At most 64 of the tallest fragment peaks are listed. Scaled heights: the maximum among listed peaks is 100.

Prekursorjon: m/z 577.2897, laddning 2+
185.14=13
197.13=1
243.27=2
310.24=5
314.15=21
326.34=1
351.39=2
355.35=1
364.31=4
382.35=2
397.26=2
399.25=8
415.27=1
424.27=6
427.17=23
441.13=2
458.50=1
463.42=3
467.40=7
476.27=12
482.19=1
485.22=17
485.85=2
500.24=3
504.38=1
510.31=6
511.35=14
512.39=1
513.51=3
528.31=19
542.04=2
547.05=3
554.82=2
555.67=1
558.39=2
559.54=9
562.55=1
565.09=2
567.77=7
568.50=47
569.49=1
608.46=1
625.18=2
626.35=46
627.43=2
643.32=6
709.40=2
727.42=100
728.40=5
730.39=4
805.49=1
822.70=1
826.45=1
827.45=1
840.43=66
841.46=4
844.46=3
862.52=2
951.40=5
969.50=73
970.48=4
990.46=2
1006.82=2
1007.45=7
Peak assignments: 310.24 y2 +YK | 424.27 y3 +N | 511.35 y4 +S | 626.35 y5 +D | 727.42 y6 +T | 364.31 y6 2+ | 840.43 y7 +I | 969.50 y8 +E | 485.22 y8 2+ | 185.14 b2 +AL | 314.15 b3 +E | 427.17 b4 +I | 528.31 b5 +T | 643.32 b6 +D | 730.39 b7 +S | 844.46 b8 +N | 1007.45 b9 +Y | 709.40 y6-H2O | 951.40 y8-H2O | 476.27 y8-H2O 2+ | 510.31 b5-H2O | 399.25 a4 | 568.50 precursor-H2O 2+ | 512.39 y4 M+1 | 627.43 y5 M+1 | 728.40 y6 M+1 | 841.46 y7 M+1 | 970.48 y8 M+1
Rank 1: ALEITDSNYK
P(correct): 99%
PTMs: none
Formula: C50H80N12O19
Calculated mass: 1152.5663 Da
Matched intensity: 87%
Backbone bonds with an ion: 8 of 9
Protein: Thioredoxin (BT_2229, Q8A5L0)
Location: 2-11
Taxon: Bacteroides thetaiotaomicron

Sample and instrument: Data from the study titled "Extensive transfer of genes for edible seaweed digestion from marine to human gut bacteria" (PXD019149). The biological material was derived from Bacteroides thetaiotaomicron. Proteins were subjected to digestion with trypsin. Measured on LTQ Orbitrap Classic (CID). Fragments were measured at unit resolution, so match them within 0.5 m/z.